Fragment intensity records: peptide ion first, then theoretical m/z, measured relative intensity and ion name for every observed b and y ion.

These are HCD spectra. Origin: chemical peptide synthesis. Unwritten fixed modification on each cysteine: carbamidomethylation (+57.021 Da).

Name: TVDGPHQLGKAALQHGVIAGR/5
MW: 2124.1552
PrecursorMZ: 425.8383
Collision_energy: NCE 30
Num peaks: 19
175.119 25 y1
201.123 24 b2
232.140 8 y2
303.178 49 y3
355.209 42 y7^2
416.262 84 y4
475.780 16 y9^2
511.299 29 y10^2
515.330 31 y5
546.817 44 y11^2
552.653 16 y16^3
572.352 100 y6
585.004 7 y17^3
604.011 10 y18^3
610.865 6 y12^2
639.375 10 y13^2
642.354 16 y19^3
709.410 47 y7
837.469 14 y8

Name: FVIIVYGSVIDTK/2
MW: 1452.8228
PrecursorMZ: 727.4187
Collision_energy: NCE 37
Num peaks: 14
147.113 9 y1
247.144 100 b2
248.160 25 y2
360.228 43 b3
363.187 22 y3
473.312 6 b4
476.271 22 y4
575.340 6 y5
662.372 6 y6
719.393 25 y7
882.457 35 y8
981.525 25 y9
1094.609 12 y10
1207.693 5 y11

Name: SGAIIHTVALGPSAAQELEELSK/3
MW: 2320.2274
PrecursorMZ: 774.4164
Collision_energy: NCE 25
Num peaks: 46
145.061 2 b2
147.113 10 y1
216.098 4 b3
234.145 27 y2
329.182 7 b4
347.229 12 y3
390.224 1 b8^2
425.743 7 b9^2
442.266 2 b5
476.271 19 y4
482.285 4 b10^2
488.253 13 y8^2
510.795 12 b11^2
523.772 6 y9^2
559.322 8 b12^2
579.325 6 b6
602.838 15 b13^2
605.314 23 y5
638.356 15 b14^2
651.333 100 y12^2
673.875 14 b15^2
679.844 52 y13^2
718.398 33 y6
736.386 12 y14^2
737.904 5 b16^2
771.904 3 y15^2
779.441 19 b8
802.426 13 b17^2
847.441 42 y7
850.478 51 b9
858.968 3 b18^2
923.489 3 b19^2
940.492 4 y18^2
963.562 66 b10
975.499 47 y8
988.010 4 b20^2
997.034 2 y19^2
1020.584 60 b11
1044.552 2 b21^2
1046.536 49 y9
1117.573 15 y10
1204.606 13 y11
1275.706 5 b14
1301.658 11 y12
1346.743 7 b15
1358.680 8 y13

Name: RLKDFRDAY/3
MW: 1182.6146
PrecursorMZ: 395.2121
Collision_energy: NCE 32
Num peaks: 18
182.081 39 y1
199.647 1 b3^2
253.118 4 y2
257.161 16 b4^2
270.192 21 b2
330.695 1 b5^2
336.161 1 y5^2
398.287 14 b3
408.746 10 b6^2
466.259 100 b7^2
501.778 27 b8^2
513.314 28 b4
524.246 12 y4
660.383 1 b5
671.315 29 y5
786.342 18 y6
914.437 1 y7
1027.521 1 y8

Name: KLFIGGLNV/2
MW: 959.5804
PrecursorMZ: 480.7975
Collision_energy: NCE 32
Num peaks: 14
118.086 31 y1
232.129 31 y2
242.186 8 b2
280.184 2 b5^2
308.694 2 b6^2
345.213 2 y3
389.255 16 b3
459.256 3 y5
502.339 29 b4
559.360 11 b5
572.340 2 y6
616.382 100 b6
729.466 51 b7
843.509 30 b8

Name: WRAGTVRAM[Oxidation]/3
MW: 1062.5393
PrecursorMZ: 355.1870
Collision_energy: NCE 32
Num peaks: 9
166.053 54 y1
237.090 27 y2
343.188 27 b2
393.191 100 y3
439.237 80 y8^2
471.246 32 b4
492.260 70 y4
572.294 17 b5
593.308 20 y5

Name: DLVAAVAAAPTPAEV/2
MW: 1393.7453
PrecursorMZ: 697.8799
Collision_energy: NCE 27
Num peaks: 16
118.086 8 y1
229.118 62 b2
247.129 10 y2
328.187 34 b3
399.224 24 b4
415.219 100 y4
470.261 73 b5
516.266 5 y5
569.329 36 b6
613.319 76 y6
640.366 33 b7
684.356 49 y7
711.404 41 b8
755.393 13 y8
782.441 32 b9
826.430 20 y9

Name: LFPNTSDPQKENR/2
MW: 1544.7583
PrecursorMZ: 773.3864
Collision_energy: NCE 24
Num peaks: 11
261.160 3 b2
289.162 2 y2
643.310 100 y11^2
716.844 6 y12^2
771.411 9 y6
775.362 2 b7
973.470 3 y8
1074.517 3 y9
1188.560 2 y10
1257.611 1 b11
1285.613 7 y11

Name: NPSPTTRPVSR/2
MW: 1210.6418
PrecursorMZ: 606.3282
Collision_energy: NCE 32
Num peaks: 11
175.119 68 y1
212.103 100 b2
299.135 29 b3
457.264 50 y8^2
458.272 61 y4
500.780 59 y9^2
549.307 79 y10^2
754.384 26 b7
913.521 49 y8
1000.553 16 y9
1037.537 29 b10

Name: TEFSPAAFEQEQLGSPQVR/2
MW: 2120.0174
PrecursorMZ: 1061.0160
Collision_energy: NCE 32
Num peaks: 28
175.119 22 y1
231.098 84 b2
274.187 8 y2
378.166 26 b3
402.246 4 y3
465.198 15 b4
499.299 100 y4
562.251 2 b5
586.331 33 y5
633.288 6 b6
643.352 99 y6
704.325 10 b7
709.357 1 y12^2
756.436 44 y7
828.921 32 y15^2
851.393 5 b8
872.437 2 y16^2
884.495 40 y8
980.436 3 b9
1013.537 37 y9
1141.596 48 y10
1270.639 56 y11
1417.707 61 y12
1488.744 32 y13
1559.781 14 y14
1656.834 52 y15
1743.866 7 y16
1890.934 2 y17

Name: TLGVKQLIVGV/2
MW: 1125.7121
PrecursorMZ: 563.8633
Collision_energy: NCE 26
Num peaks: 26
118.086 12 y1
175.108 69 y2
215.139 25 b2
272.160 8 b3
274.176 48 y3
314.195 1 b6^2
370.737 9 b7^2
371.229 10 b4
387.260 3 y4
427.279 18 b8^2
456.797 1 y9^2
476.813 7 b9^2
499.324 2 b5
500.344 1 y5
505.324 6 b10^2
513.340 1 y10^2
627.382 6 b6
628.403 2 y6
740.466 47 b7
756.498 11 y7
853.551 100 b8
855.566 2 y8
912.588 38 y9
952.619 45 b9
1009.640 12 b10
1025.672 1 y10

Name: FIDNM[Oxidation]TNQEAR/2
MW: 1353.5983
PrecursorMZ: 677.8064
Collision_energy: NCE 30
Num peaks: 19
175.119 13 y1
246.156 23 y2
261.160 31 b2
375.199 16 y3
376.187 14 b3
433.195 6 y7^2
490.217 10 y8^2
490.230 10 b4
503.257 13 y4
547.730 5 y9^2
604.272 7 y10^2
617.300 27 y5
637.265 10 b5
718.348 52 y6
865.383 16 y7
979.426 28 y8
980.414 6 b8
1094.453 100 y9
1207.537 3 y10

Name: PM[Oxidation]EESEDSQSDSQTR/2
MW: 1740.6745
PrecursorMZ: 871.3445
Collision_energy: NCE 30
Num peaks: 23
175.119 11 y1
245.095 99 b2
276.167 17 y2
374.138 47 b3
404.225 10 y3
491.257 68 y4
503.181 63 b4
590.213 21 b5
606.284 18 y5
693.316 55 y6
719.255 11 b6
821.375 29 y7
822.818 14 y14^2
834.282 47 b7
908.407 100 y8
1023.434 61 y9
1049.373 11 b9
1152.476 28 y10
1239.508 79 y11
1251.432 31 b11
1368.551 38 y12
1497.594 77 y13
1644.629 11 y14